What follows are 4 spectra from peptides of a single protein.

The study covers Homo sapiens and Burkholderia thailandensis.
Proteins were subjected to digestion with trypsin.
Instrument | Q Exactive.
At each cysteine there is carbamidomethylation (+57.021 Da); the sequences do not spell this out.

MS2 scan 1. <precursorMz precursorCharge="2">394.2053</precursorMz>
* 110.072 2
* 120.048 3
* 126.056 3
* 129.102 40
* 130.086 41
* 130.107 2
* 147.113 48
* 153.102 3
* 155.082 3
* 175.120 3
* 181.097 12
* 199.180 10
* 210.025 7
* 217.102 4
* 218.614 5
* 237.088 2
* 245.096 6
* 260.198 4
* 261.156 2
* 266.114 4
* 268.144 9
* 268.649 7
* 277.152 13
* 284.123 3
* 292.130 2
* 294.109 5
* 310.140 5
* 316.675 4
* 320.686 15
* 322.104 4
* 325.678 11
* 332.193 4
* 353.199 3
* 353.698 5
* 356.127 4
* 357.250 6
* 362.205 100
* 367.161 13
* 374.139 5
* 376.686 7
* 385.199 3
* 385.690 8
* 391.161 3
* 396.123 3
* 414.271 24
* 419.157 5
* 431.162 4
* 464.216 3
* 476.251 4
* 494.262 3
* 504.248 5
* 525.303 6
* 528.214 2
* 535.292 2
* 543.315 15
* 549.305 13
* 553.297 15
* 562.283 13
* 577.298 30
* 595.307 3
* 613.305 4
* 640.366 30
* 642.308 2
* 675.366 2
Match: M[Oxidation]PEGPLK - 99%
Fragment ions: 120.048 (a1), 129.102 (y1-H2O), 130.086 (y1-NH3), 130.107 (y1-H2O iso1), 147.113 (y1), 181.097 (b2-CH4SO), 217.102 (a2), 245.096 (b2), 260.198 (y2), 266.114 (internal PEG-H2O), 284.123 (internal PEG), 310.140 (b3-CH4SO), 320.686 (y6++), 356.127 (b3-H2O), 357.250 (y3), 362.205 (p-CH4SO++), 367.161 (b4-CH4SO), 374.139 (b3), 385.199 (p-H2O++), 385.690 (p-NH3++), 414.271 (y4), 431.162 (b4), 464.216 (b5-CH4SO), 494.262 (internal PEGPL), 525.303 (y5-H2O), 528.214 (b5), 543.315 (y5), 577.298 (b6-CH4SO), 640.366 (y6)

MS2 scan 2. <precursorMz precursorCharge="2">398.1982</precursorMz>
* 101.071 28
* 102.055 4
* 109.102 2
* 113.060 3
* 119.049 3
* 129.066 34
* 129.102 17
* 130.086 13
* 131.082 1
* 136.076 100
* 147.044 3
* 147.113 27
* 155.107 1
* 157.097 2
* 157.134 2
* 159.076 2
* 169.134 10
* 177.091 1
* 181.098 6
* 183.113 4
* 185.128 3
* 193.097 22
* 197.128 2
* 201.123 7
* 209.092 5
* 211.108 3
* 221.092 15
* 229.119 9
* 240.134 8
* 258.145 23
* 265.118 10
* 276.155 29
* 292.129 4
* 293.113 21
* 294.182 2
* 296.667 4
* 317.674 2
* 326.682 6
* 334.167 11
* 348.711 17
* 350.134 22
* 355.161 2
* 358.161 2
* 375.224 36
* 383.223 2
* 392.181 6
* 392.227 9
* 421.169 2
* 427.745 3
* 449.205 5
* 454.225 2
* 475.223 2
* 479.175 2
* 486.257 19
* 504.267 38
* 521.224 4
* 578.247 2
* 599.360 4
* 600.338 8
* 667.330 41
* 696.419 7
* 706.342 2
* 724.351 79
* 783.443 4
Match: AGYEVEK - 99%
Fragment ions: 101.071 (a2), 102.055 (immonium E), 129.066 (b2), 129.102 (y1-H2O), 130.086 (y1-NH3), 136.076 (immonium Y), 147.113 (y1), 193.097 (internal GY-CO), 201.123 (internal EV-CO), 211.108 (internal EV-H2O), 221.092 (internal GY), 229.119 (internal EV), 258.145 (y2-H2O), 265.118 (internal YE-CO), 276.155 (y2), 292.129 (b3), 293.113 (internal YE), 334.167 (y5++), 350.134 (internal GYE), 358.161 (internal EVE), 375.224 (y3), 392.181 (internal YEV), 421.169 (b4), 449.205 (internal GYEV), 486.257 (y4-H2O), 504.267 (y4), 521.224 (internal YEVE), 667.330 (y5), 706.342 (y6-H2O), 724.351 (y6)

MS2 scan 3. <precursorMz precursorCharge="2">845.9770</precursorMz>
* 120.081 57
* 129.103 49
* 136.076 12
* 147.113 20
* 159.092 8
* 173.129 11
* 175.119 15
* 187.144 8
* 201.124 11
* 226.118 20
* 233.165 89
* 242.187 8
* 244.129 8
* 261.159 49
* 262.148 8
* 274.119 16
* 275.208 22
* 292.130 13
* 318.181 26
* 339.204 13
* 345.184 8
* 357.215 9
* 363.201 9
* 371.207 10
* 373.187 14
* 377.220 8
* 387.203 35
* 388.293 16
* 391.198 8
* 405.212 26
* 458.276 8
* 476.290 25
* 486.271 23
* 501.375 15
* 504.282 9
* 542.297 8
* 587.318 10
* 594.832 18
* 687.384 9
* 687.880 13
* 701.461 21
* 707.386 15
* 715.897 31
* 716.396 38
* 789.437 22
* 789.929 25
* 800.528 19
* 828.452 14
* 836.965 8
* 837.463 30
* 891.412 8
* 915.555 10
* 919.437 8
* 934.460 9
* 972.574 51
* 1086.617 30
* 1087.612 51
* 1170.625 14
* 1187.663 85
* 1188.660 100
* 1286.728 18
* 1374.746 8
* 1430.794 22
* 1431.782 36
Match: LFGSVTNGDVAELLKK - 99%
Fragment ions: 120.081 (immonium F), 129.103 (y1-H2O), 147.113 (y1), 173.129 (internal VT-CO), 201.124 (internal VT), 226.118 (internal GSV-H2O), 233.165 (a2), 242.187 (internal LK), 244.129 (internal GSV), 261.159 (b2), 274.119 (internal FGS-H2O), 275.208 (y2), 292.130 (internal FGS), 318.181 (b3), 377.220 (a4), 387.203 (b4-H2O), 388.293 (y3), 391.198 (internal FGSV), 405.212 (b4), 458.276 (y8++), 476.290 (a5), 486.271 (b5-H2O), 501.375 (y4), 504.282 (b5), 587.318 (b6-H2O), 687.384 (y13++), 687.880 (y13++ iso1), 701.461 (y6), 707.386 (y14-NH3++), 715.897 (y14++), 716.396 (y14++ iso1), 789.437 (y15++), 800.528 (y7), 836.965 (p-H2O++), 837.463 (p-NH3++), 891.412 (b9), 915.555 (y8), 972.574 (y9), 1086.617 (y10), 1170.625 (y11-NH3), 1187.663 (y11), 1188.660 (y11 iso1), 1286.728 (y12), 1430.794 (y14)

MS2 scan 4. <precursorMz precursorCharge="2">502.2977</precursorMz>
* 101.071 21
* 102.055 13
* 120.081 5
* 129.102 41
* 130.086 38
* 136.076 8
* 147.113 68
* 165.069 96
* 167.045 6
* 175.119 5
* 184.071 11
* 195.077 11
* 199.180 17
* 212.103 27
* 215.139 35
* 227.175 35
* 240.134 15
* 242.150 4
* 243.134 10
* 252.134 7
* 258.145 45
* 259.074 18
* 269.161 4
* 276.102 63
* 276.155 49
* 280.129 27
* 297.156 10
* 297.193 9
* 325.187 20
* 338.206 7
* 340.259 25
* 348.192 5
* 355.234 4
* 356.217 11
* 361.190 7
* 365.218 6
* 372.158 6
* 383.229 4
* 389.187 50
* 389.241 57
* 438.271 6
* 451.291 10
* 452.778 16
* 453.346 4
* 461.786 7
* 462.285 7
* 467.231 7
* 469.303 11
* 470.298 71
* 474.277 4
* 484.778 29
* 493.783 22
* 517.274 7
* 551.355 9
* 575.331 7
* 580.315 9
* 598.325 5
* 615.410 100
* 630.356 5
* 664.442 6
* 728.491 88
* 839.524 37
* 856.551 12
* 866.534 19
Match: M[Oxidation]QIILLEK - 99%
Fragment ions: 101.071 (immonium Q), 102.055 (immonium E), 129.102 (y1-H2O), 130.086 (y1-NH3), 147.113 (y1), 199.180 (internal II-CO), 212.103 (b2-CH4SO), 215.139 (internal LE-CO), 227.175 (internal II), 242.150 (internal QI), 243.134 (internal LE), 258.145 (y2-H2O), 259.074 (b2-NH3), 276.102 (b2), 276.155 (y2), 325.187 (b3-CH4SO), 338.206 (internal LLE-H2O), 340.259 (internal IIL), 355.234 (internal QII), 356.217 (internal LLE), 361.190 (a3), 372.158 (b3-NH3), 389.187 (b3), 389.241 (y3), 438.271 (b4-CH4SO), 453.346 (internal IILL), 469.303 (internal ILLE), 470.298 (p-CH4SO++), 493.783 (p-NH3++), 551.355 (b5-CH4SO), 598.325 (b5-NH3), 615.410 (y5), 664.442 (b6-CH4SO), 728.491 (y6), 839.524 (y7-NH3), 856.551 (y7)

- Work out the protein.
  Large ribosomal subunit protein bL9 (rplI, Q2SWJ6, Burkholderia thailandensis).

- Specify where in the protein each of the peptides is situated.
  MQIILLEK (1-8), LFGSVTNGDVAELLKK (89-104), AGYEVEK (105-111), MPEGPLK (116-122).

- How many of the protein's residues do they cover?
  Residues covered: 38; residues in the protein: 150; coverage: 25%.